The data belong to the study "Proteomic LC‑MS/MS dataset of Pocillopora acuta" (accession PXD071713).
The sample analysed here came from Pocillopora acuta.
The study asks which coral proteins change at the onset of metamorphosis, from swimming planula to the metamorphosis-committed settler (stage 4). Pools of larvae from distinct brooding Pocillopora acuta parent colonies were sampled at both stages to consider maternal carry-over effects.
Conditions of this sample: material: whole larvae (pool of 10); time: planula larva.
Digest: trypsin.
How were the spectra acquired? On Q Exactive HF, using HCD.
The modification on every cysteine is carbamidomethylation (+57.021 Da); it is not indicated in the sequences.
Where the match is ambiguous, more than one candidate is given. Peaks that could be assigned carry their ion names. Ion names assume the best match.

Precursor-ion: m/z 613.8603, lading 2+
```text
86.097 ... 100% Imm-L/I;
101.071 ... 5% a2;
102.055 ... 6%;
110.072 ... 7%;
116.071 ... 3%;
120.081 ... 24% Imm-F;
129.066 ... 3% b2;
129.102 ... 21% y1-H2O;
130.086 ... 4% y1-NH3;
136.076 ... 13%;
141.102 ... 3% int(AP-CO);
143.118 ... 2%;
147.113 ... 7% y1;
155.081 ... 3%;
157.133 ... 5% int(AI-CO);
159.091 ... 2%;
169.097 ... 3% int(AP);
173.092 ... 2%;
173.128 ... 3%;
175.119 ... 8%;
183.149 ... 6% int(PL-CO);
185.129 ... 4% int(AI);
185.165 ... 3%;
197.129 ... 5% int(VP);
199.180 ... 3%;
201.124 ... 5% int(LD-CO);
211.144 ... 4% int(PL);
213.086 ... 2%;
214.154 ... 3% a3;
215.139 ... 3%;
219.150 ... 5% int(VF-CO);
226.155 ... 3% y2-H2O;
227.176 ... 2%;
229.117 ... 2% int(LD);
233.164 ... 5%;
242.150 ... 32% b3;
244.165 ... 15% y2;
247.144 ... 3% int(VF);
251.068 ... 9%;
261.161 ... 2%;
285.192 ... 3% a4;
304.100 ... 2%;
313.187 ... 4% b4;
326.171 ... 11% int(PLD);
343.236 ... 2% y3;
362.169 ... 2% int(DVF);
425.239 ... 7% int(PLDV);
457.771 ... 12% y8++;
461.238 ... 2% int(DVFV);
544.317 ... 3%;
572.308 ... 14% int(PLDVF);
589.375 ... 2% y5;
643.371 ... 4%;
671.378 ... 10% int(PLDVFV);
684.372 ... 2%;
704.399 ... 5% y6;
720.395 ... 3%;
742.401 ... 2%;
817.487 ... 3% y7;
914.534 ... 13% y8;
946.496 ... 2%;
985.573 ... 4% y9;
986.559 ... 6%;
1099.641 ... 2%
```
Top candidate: GAIAPLDVFVPK
Match probability: 99%
Competing matches: none close
Modified residues: none; Chemical formula: C59H95N13O15; Error: -0.8 ppm; Matched intensity: 77%; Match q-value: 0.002